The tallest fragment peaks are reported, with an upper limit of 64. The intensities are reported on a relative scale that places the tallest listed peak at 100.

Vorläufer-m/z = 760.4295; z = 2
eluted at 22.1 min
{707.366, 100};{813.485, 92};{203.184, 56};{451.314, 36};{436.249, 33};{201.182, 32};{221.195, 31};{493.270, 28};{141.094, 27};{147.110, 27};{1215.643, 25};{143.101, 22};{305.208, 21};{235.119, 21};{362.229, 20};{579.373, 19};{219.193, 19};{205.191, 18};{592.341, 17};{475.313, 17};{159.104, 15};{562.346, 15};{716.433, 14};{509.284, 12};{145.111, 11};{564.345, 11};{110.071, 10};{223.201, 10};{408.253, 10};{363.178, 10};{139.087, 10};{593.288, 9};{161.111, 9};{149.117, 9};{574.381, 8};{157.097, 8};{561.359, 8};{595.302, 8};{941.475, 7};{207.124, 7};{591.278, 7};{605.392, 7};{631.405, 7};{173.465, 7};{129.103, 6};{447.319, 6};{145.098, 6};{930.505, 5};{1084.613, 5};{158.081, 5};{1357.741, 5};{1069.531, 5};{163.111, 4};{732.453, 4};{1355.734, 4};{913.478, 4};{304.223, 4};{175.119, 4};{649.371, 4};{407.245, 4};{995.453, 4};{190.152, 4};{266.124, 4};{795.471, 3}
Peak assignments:
451.314  y_1 +K(itraq8)
579.373  y_2 +Q
716.433  y_3 +H
813.485  y_4 +P
407.245  y_4++
1084.613  y_7 +GVD
436.249  b_1 +(itraq8)-M
493.270  b_2 +G
592.341  b_3 +V
707.366  b_4 +D
941.475  b_6 +PH
1069.531  b_7 +Q
561.359  y_2-H2O
562.346  y_2-NH3
795.471  y_4-H2O
408.253  a_1
564.345  a_3
913.478  a_6
129.103  internal-GV-CO
157.097  internal-GV
207.124  internal-PH-CO
235.119  internal-PH
266.124  internal-HQ
363.178  internal-PHQ
110.071  immonium H
305.208  whole tag
Best match: (itraq8)-MGVDPHQK(itraq8) (99%)
Monoisotopic mass: 1518.8438 Da; Precursor mass error: +0.4 ppm; Bonds covered: 7 of 7; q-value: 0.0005; Source protein: Myozenin-1 (MYOZ1, Q4PS85); Protein's organism: Sus scrofa; Neutral mass: 1518.844 Da; Termini: one end was not made by the enzyme

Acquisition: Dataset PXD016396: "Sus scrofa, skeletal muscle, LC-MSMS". Source organism: Sus scrofa domesticus. Sample details: run type: fraction series; strain: Duroc x Landrace x Large White crossbred; material: longissimus dorsi skeletal muscle; multiplexed diets: control (1.31% lysine), lysine deficiency (0.83% lysine), lysine rescue, pooled reference; fraction: 10. Proteolysis: trypsin. Acquired on Orbitrap Fusion with HCD.